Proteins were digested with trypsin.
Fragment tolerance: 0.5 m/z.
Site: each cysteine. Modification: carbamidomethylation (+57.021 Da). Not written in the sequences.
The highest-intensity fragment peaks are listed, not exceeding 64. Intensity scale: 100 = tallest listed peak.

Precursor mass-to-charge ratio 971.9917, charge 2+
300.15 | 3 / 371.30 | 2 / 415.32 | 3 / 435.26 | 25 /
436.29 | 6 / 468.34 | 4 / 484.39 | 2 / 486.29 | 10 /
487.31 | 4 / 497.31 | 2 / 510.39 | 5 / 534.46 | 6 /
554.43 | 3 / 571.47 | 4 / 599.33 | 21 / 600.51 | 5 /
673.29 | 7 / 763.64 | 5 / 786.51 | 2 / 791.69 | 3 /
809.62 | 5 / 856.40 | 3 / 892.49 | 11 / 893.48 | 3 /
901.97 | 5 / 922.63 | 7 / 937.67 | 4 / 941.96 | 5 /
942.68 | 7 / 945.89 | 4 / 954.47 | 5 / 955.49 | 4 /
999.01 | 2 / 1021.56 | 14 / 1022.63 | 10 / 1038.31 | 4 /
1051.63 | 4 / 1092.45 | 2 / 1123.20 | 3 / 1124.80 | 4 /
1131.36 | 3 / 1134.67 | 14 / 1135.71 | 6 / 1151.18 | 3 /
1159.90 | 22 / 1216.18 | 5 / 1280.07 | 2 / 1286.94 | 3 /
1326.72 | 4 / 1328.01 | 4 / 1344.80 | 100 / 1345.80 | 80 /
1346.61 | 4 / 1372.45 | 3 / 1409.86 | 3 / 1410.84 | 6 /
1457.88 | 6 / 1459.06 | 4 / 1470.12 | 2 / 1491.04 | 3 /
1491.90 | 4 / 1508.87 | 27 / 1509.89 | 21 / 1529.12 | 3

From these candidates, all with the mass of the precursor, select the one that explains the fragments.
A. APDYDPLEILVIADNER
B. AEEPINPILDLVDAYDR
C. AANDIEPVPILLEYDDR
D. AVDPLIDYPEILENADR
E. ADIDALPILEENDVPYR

Best fit: E
Ion types: b and y; matched: 1 for A, 2 for B, 2 for C, 0 for D and 19 for E.

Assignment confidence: 0.99
Explained peaks: {"435.26": "y3", "534.46": "y4", "892.49": "y7", "1021.56": "y8", "1134.67": "y9", "1344.80": "y11", "1457.88": "y12", "300.15": "b3", "415.32": "b4", "486.29": "b5", "599.33": "b6", "809.62": "b8", "922.63": "b9", "1051.63": "b10", "1409.86": "b13", "1508.87": "b14", "1326.72": "y11-H2O", "468.34": "b5-H2O", "1491.90": "b14-NH3", "571.47": "a6", "436.29": "y3 isotope", "487.31": "b5 isotope", "600.51": "b6 isotope", "893.48": "y7 isotope", "1022.63": "y8 isotope", "1135.71": "y9 isotope", "1345.80": "y11 isotope", "1459.06": "y12 isotope", "1509.89": "b14 isotope"}